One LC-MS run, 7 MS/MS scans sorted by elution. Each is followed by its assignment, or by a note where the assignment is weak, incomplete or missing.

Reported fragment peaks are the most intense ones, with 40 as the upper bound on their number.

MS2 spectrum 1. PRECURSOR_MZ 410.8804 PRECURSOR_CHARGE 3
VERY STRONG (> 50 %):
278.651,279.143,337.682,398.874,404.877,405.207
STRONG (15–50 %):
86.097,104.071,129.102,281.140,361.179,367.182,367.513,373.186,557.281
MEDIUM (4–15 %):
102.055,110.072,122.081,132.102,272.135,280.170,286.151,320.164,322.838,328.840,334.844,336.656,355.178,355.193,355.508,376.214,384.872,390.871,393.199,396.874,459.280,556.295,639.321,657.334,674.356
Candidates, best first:
  RERDDRRDL | 0.99
Peak assignments: 86.10: immonium L/I; 102.06: immonium E; 132.10: y1; 272.14: internal-RD; 279.14: b4 2+; 280.17: y4 2+; 286.15: b2; 336.66: b5 2+; 337.68: y5 2+; 404.88: prec-H2O 3+; 405.21: prec-NH3 3+; 557.28: b4; 657.33: y5-NH3; 674.36: y5

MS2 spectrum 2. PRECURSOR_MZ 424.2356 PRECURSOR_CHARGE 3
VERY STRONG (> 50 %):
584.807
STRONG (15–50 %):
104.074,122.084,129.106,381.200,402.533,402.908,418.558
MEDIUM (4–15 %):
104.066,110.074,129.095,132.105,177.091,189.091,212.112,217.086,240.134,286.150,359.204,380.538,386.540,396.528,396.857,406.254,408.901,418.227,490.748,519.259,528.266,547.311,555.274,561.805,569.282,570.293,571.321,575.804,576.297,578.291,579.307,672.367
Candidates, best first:
  REHAEKLM[+15.9949]KL | 0.40
Peak assignments: 212.11: b3 2+; 286.15: b2; 418.23: prec-H2O 3+; 418.56: prec-NH3 3+; 570.29: b9 2+

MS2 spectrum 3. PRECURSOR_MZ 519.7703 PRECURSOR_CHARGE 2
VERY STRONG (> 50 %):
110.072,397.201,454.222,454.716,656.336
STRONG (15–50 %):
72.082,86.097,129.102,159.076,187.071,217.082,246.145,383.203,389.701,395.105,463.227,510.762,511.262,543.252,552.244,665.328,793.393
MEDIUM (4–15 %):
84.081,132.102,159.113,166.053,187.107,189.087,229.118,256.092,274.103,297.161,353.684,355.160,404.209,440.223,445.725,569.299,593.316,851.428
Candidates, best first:
  REQELHNL | 0.98
Peak assignments: 86.10: immonium L/I; 110.07: immonium H; 132.10: y1; 229.12: y2-NH3; 246.15: y2; 383.20: y3; 397.20: b6 2+; 454.22: b7 2+; 510.76: prec-H2O 2+; 511.26: prec-NH3 2+; 543.25: b4; 656.34: b5; 793.39: b6
Probably mixed in: GESVITREM[+15.9949], 2+, precursor 519.25. Ions: 166.05: y1; 187.07: b2; 274.10: b3; 552.24: y4; 665.33: y5; 851.43: y7

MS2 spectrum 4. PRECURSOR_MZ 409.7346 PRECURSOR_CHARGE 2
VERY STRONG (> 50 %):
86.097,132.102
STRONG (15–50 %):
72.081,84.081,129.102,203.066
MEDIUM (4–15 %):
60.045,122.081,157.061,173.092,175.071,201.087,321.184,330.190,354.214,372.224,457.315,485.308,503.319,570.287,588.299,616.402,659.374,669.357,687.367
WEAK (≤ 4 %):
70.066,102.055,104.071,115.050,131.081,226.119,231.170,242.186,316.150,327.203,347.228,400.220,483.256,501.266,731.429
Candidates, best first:
  SDIKGSVL | 0.99
Peak assignments: 60.05: a1; 72.08: immonium V; 84.08: immonium K-NH3; 86.10: immonium L/I; 132.10: y1; 175.07: a2; 203.07: b2; 231.17: y2; 242.19: internal-IK; 316.15: b3; 372.22: internal-KGSV; 483.26: b5-H2O; 485.31: y5-H2O; 501.27: b5; 503.32: y5; 570.29: b6-H2O; 588.30: b6; 616.40: y6; 659.37: a7; 669.36: b7-H2O; 687.37: b7; 731.43: y7

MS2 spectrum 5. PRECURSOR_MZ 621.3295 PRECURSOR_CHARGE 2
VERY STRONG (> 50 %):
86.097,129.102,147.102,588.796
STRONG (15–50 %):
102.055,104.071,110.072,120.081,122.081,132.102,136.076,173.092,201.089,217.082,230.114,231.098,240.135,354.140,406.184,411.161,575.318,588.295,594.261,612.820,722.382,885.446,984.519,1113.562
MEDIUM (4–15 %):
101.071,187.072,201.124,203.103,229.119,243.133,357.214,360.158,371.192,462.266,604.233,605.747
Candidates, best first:
  KEVYFAERVT | 0.99
Peak assignments: 102.06: y1-H2O; 120.08: immonium F; 136.08: immonium Y; 201.12: y2-H2O; 240.14: b2-H2O; 357.21: b3; 575.32: y5; 612.82: prec-NH3 2+; 722.38: y6; 885.45: y7; 984.52: y8; 1113.56: y9

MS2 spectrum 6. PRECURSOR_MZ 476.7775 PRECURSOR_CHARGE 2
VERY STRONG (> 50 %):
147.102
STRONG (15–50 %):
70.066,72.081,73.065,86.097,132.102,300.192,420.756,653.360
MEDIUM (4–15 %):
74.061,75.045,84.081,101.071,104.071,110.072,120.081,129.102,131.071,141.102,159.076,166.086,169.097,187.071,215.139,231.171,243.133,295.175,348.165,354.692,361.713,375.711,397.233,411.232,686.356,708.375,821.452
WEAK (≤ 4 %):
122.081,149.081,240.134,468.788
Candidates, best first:
  GEQKPIPAL | 0.98
Peak assignments: 70.07: immonium P; 84.08: immonium K-NH3; 86.10: immonium L/I; 101.07: immonium Q; 132.10: y1; 159.08: a2; 187.07: b2; 300.19: y3; 375.71: b7 2+; 411.23: b8 2+; 653.36: b6; 821.45: b8

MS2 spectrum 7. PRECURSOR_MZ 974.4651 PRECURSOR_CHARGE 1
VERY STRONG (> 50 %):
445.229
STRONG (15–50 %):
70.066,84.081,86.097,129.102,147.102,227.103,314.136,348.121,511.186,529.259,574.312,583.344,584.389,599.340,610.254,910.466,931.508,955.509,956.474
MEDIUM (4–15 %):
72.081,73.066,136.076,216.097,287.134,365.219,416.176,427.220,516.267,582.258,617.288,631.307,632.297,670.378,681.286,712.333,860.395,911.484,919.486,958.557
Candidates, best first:
  AEM[+15.9949]YVAKF | 0.90
Peak assignments: 72.08: immonium V; 84.08: immonium K-NH3; 136.08: immonium Y; 348.12: b3; 365.22: y3; 511.19: b4; 582.26: a5; 610.25: b5; 617.29: b6-CH4SO; 681.29: b6; 910.47: prec-CH4SO

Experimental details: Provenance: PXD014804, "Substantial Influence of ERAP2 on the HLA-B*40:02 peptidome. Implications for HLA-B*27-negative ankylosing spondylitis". The origin of the sample is Homo sapiens. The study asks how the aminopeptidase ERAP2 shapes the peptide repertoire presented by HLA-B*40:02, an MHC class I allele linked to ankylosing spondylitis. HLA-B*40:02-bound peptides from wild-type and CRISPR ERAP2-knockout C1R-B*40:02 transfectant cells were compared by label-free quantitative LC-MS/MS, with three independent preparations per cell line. Conditions of this sample: strain: HMy2.C1R transfected with HLA-B*40:02; material: B lymphoblastoid cells; extract: HLA class I-bound peptides (W6/32 immunoaffinity, acid elution). The spectra come from peptides that were not subjected to protease digestion. Instrument and fragmentation method: Q Exactive, HCD.